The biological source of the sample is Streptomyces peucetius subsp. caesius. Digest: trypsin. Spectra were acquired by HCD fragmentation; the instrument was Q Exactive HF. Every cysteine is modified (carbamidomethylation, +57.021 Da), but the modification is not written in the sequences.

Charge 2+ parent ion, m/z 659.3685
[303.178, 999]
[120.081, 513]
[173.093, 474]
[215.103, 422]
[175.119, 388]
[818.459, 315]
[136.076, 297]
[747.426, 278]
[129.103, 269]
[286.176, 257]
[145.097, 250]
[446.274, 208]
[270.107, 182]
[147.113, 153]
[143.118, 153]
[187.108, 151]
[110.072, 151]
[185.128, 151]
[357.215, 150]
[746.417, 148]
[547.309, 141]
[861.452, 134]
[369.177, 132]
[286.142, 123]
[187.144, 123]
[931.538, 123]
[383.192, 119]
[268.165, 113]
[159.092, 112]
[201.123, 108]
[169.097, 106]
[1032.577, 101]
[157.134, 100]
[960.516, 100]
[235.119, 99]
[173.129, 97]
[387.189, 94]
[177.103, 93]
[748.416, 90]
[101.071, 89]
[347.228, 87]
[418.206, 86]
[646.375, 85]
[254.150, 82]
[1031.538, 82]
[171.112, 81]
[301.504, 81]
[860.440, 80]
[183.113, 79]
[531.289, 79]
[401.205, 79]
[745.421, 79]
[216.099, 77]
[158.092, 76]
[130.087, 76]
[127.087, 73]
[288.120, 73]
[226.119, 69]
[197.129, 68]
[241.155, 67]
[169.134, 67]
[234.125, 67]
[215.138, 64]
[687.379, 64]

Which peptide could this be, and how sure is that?
VDATLATVAETVK [high]

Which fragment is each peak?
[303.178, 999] unknown
[120.081, 513] unknown
[173.093, 474] unknown
[215.103, 422] b2
[175.119, 388] unknown
[818.459, 315] y8
[136.076, 297] unknown
[747.426, 278] y7
[129.103, 269] y1-H2O
[286.176, 257] ATL internal
[145.097, 250] unknown
[446.274, 208] unknown
[270.107, 182] DAT-H2O internal
[147.113, 153] y1
[143.118, 153] unknown
[187.108, 151] a2
[110.072, 151] unknown
[185.128, 151] unknown
[357.215, 150] ATLA internal
[746.417, 148] unknown
[547.309, 141] y5
[861.452, 134] unknown
[369.177, 132] b4-H2O
[286.142, 123] b3
[187.144, 123] unknown
[931.538, 123] y9
[383.192, 119] unknown
[268.165, 113] ATL-H2O internal
[159.092, 112] unknown
[201.123, 108] unknown
[169.097, 106] unknown
[1032.577, 101] y10
[157.134, 100] unknown
[960.516, 100] unknown
[235.119, 99] unknown
[173.129, 97] unknown
[387.189, 94] b4
[177.103, 93] unknown
[748.416, 90] unknown
[101.071, 89] unknown
[347.228, 87] y3
[418.206, 86] unknown
[646.375, 85] y6
[254.150, 82] unknown
[1031.538, 82] unknown
[171.112, 81] unknown
[301.504, 81] unknown
[860.440, 80] unknown
[183.113, 79] unknown
[531.289, 79] unknown
[401.205, 79] DATL internal
[745.421, 79] unknown
[216.099, 77] unknown
[158.092, 76] unknown
[130.087, 76] y1-NH3
[127.087, 73] unknown
[288.120, 73] DAT internal
[226.119, 69] unknown
[197.129, 68] unknown
[241.155, 67] unknown
[169.134, 67] unknown
[234.125, 67] unknown
[215.138, 64] unknown
[687.379, 64] unknown